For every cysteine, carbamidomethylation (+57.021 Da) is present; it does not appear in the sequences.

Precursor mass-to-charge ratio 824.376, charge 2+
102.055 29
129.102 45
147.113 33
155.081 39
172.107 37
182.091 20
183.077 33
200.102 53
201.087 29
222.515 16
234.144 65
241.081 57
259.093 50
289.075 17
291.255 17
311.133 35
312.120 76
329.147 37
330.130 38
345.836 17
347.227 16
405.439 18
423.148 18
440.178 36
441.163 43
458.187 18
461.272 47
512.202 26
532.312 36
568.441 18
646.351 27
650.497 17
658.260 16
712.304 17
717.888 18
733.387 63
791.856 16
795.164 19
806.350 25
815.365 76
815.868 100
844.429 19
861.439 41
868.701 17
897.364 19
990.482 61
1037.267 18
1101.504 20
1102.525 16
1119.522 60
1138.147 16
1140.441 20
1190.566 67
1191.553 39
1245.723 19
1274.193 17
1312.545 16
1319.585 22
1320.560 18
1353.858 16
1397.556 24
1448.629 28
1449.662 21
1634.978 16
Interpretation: QAEEAEEQSNANLSK, probability 99%
Monoisotopic mass: 1646.7384 Da; Explained intensity: 74%; Backbone bonds with an ion: 13 of 14; Residues whose order the peaks leave open: Q1-A2
Fragment annotation:
102.055 29 immonium E
129.102 45 y1-18
147.113 33 y1
155.081 39 ?
172.107 37 a2
182.091 20 b2-18
183.077 33 b2-17
200.102 53 b2
201.087 29 internal AE
222.515 16 ?
234.144 65 y2
241.081 57 internal EE-18
259.093 50 internal EE
289.075 17 ?
291.255 17 ?
311.133 35 b3-18
312.120 76 b3-17
329.147 37 b3
330.130 38 internal AEE
345.836 17 ?
347.227 16 y3
405.439 18 ?
423.148 18 ?
440.178 36 b4-18
441.163 43 b4-17
458.187 18 b4
461.272 47 y4
512.202 26 b5-17
532.312 36 y5
568.441 18 ?
646.351 27 y6
650.497 17 ?
658.260 16 b6
712.304 17 ?
717.888 18 ?
733.387 63 y7
791.856 16 ?
795.164 19 ?
806.350 25 ?
815.365 76 prec-18(2+)
815.868 100 prec-17(2+)
844.429 19 y8-17
861.439 41 y8
868.701 17 ?
897.364 19 b8-18
990.482 61 y9
1037.267 18 ?
1101.504 20 y10-18
1102.525 16 ?
1119.522 60 y10
1138.147 16 ?
1140.441 20 ?
1190.566 67 y11
1191.553 39 ?
1245.723 19 ?
1274.193 17 ?
1312.545 16 ?
1319.585 22 y12
1320.560 18 ?
1353.858 16 ?
1397.556 24 b13-17
1448.629 28 y13
1449.662 21 ?
1634.978 16 ?

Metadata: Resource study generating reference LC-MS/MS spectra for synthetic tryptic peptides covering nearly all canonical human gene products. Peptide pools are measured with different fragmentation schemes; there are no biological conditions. Sample conditions: run type: standard. Fragmentation = HCD. Origin: chemical peptide synthesis.